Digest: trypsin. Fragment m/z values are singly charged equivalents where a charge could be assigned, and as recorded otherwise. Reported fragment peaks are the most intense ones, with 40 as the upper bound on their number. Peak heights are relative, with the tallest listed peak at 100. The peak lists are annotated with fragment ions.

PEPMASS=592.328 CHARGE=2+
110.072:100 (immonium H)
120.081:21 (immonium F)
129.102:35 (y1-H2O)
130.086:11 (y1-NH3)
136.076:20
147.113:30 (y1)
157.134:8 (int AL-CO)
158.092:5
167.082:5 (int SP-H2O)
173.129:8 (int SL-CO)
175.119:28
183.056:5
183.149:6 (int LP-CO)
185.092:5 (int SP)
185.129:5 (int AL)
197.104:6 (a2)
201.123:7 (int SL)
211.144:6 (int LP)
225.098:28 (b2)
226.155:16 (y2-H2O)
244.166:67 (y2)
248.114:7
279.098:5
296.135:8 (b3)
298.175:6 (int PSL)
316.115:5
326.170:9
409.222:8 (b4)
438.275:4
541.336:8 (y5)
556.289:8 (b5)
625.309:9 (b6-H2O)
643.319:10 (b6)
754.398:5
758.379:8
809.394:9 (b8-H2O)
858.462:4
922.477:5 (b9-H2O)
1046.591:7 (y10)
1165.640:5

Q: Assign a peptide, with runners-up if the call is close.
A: HSALFSPSLPK (high, 99%)